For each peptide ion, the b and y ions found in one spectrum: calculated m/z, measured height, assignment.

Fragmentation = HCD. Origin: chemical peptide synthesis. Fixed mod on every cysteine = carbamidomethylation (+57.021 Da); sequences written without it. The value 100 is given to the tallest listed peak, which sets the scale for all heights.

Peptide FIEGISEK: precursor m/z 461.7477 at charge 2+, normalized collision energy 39
147.1128,79 <y1>|261.1598,11 <b2>|276.1554,29 <y2>|363.1874,100 <y3>|
476.2715,13 <y4>|533.2930,40 <y5>|662.3356,64 <y6>|775.4196,15 <y7>

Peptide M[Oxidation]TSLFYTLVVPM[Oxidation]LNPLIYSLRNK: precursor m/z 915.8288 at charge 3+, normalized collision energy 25
249.0903,75 <b2>|261.1557,2 <y2>|336.1224,16 <b3>|449.2065,26 <b4>|
552.3322,7 <y9^2+>|596.2748,21 <b5>|609.3537,4 <y10^2+>|617.3729,5 <y5>|
665.8957,2 <y11^2+>|739.4134,3 <y12^2+>|759.3382,10 <b6>|780.4363,17 <y6>|
787.9398,100 <y13^2+>|837.4740,42 <y14^2+>|860.3859,5 <b7>|887.0082,40 <y15^2+>|
893.5203,6 <y7>|943.5502,29 <y16^2+>|973.4699,7 <b8>|994.0741,38 <y17^2+>|
1072.5383,7 <b9>|1075.6057,47 <y18^2+>|1103.6571,13 <y9>|1171.6068,7 <b10>|
1205.6820,7 <y20^2+>|1217.7001,8 <y10>|1249.1980,11 <y21^2+>|1330.7842,2 <y11>|
1574.8723,22 <y13>|1673.9407,2 <y14>

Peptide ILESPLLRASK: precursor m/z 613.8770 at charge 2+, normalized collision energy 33
147.1128,44 <y1>|227.1754,76 <b2>|234.1448,5 <y2>|305.1819,4 <y3>|
356.2180,17 <b3>|392.7556,21 <y7^2+>|436.2716,23 <y8^2+>|443.2500,7 <b4>|
461.2831,6 <y4>|500.7929,20 <y9^2+>|540.3028,2 <b5>|557.3350,32 <y10^2+>|
574.3671,7 <y5>|687.4512,5 <y6>|784.5040,90 <y7>|871.5359,68 <y8>|
1000.5786,100 <y9>|1113.6626,20 <y10>

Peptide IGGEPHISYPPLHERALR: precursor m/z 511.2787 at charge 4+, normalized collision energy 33
171.1128,7 <b2>|175.1190,7 <y1>|228.1343,2 <b3>|258.1743,2 <y4^2+>|
288.2030,1 <y2>|296.1479,1 <b6^2+>|331.1980,1 <y8^3+>|357.1768,1 <b4>|
359.2401,1 <y3>|363.5490,1 <y9^3+>|391.2250,1 <y6^2+>|496.2934,4 <y8^2+>|
515.3412,1 <y4>|530.2950,17 <y13^3+>|544.8198,28 <y9^2+>|562.6460,53 <y14^3+>|
574.7904,1 <b11^2+>|591.2885,11 <b6>|623.3320,1 <b17^3+>|624.6674,7 <y16^3+>|
626.3515,15 <y10^2+>|643.6745,100 <y17^3+>|669.8675,85 <y11^2+>|704.3726,1 <b7>|
726.4095,60 <y12^2+>|794.9390,14 <y13^2+>|843.4653,9 <y14^2+>|877.9523,1 <b16^2+>|
991.5796,1 <y8>|1088.6323,1 <y9>

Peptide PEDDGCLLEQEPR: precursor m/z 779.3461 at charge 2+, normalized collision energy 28
175.1190,51 <y1>|227.1026,56 <b2>|272.1717,100 <y2>|342.1296,48 <b3>|
386.2034,10 <y6^2+>|401.2143,19 <y3>|457.1565,57 <b4>|514.1780,9 <b5>|
529.2729,37 <y4>|658.3155,83 <y5>|674.2086,20 <b6>|771.3995,88 <y6>|
787.2927,24 <b7>|884.4836,45 <y7>|900.3768,25 <b8>|1029.4193,10 <b9>|
1044.5143,28 <y8>|1101.5358,61 <y9>|1216.5626,32 <y10>|1286.5205,22 <b11>|
1331.5896,85 <y11>|1460.6322,27 <y12>

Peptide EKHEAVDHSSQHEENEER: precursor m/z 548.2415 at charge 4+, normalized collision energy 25
175.1190,4 <y1>|258.1448,6 <b2>|304.1616,11 <y2>|347.6796,1 <b6^2+>|
395.2037,1 <b3>|403.1698,5 <y6^2+>|405.1931,2 <b7^2+>|433.2041,3 <y3>|
461.1957,17 <y11^3+>|462.5446,4 <b12^3+>|471.6992,2 <y7^2+>|473.7225,6 <b8^2+>|
505.5588,11 <b13^3+>|517.2385,1 <b9^2+>|524.2463,2 <b4>|532.5609,2 <y13^3+>|
547.2471,8 <y4>|556.2399,7 <y14^3+>|579.2445,4 <y9^2+>|586.5873,2 <b15^3+>|
599.2541,15 <y15^3+>|622.7606,21 <y10^2+>|624.7838,2 <b11^2+>|629.6015,9 <b16^3+>|
644.9404,100 <y16^3+>|672.6157,3 <b17^3+>|676.2897,11 <y5>|687.6387,1 <y17^3+>|
691.2900,9 <y11^2+>|693.3133,4 <b12^2+>|748.8035,6 <y12^2+>|805.3323,6 <y6>|
809.3788,4 <b7>|833.8562,2 <y14^2+>

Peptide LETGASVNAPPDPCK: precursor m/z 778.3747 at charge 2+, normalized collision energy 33
147.1128,9 <y1>|243.1339,26 <b2>|307.1435,4 <y2>|344.1816,5 <b3>|
404.1962,54 <y3>|472.2402,5 <b5>|519.2231,3 <y4>|616.2759,10 <y5>|
713.3287,100 <y6>|784.3658,15 <y7>|843.4207,6 <b9>|898.4088,25 <y8>|
997.4772,10 <y9>|1084.5092,19 <y10>|1155.5463,5 <y11>|1212.5677,8 <y12>|
1313.6155,10 <y13>

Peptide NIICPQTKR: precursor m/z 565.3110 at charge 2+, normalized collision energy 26
175.1190,12 <y1>|228.1343,53 <b2>|341.2183,16 <b3>|395.2054,10 <y6^2+>|
451.7475,73 <y7^2+>|629.3729,56 <y5>|789.4036,69 <y6>|902.4877,100 <y7>

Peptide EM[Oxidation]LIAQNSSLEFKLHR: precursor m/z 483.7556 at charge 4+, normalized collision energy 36
175.1190,100 <y1>|185.1238,24 <y4^3+>|234.1466,9 <y5^3+>|277.0853,33 <b2>|
312.1779,30 <y2>|350.7163,6 <y5^2+>|390.1693,42 <b3>|425.2619,46 <y3>|
471.7796,11 <y7^2+>|503.2534,24 <b4>|515.2957,21 <y8^2+>|553.3569,31 <y4>|
558.8116,21 <y9^2+>|574.2905,10 <b5>|615.8331,10 <y10^2+>|700.4253,54 <y5>|
829.4679,56 <y6>|1029.5840,6 <y8>

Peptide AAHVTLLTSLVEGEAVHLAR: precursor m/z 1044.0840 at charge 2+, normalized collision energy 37
175.1190,6 <y1>|280.1404,100 <b3>|379.2088,23 <b4>|480.2565,16 <b5>|
593.3406,16 <b6>|666.4045,11 <y6>|706.4246,6 <b7>|852.4686,22 <y8>|
981.5112,14 <y9>|1080.5796,12 <y10>|1193.6637,9 <y11>|1280.6957,19 <y12>|
1381.7434,35 <y13>|1494.8275,25 <y14>|1607.9115,14 <y15>|1708.9592,22 <y16>